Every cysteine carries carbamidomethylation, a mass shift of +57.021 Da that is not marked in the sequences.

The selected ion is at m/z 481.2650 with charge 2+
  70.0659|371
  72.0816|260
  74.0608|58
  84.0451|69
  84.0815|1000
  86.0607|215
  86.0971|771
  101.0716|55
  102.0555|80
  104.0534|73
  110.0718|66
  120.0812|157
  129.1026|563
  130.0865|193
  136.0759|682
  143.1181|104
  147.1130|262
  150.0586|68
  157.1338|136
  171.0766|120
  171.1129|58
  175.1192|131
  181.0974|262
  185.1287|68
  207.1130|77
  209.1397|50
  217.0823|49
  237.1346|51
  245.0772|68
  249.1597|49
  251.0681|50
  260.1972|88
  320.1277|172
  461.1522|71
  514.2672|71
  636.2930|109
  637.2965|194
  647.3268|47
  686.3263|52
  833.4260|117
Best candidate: KSEDELLK (0.90)
Mods: none
Formula: C41H72N10O16
Calculated monoisotopic mass: 960.5128 Da
Matched intensity: 45%
Backbone bonds with an ion: 3 of 7
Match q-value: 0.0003
Measured neutral mass: 960.515 Da
Residues the ladder does not order: S2-L6
Peak annotations: 147.1130 y1 | 260.1972 y2 | 833.4260 y7 | 129.1026 y1-H2O | 130.0865 y1-NH3 | 461.1522 int. SEDE | 84.0451 immonium E-H2O | 84.0815 immonium K-NH3 | 86.0971 immonium L/I | 102.0555 immonium E

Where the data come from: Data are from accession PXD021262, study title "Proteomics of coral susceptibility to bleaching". The sample: organism: Montipora capitata; material: coral tissue and skeletal matrix. Protein cleavage by trypsin. The spectra come from Q Exactive, and fragmentation was by HCD.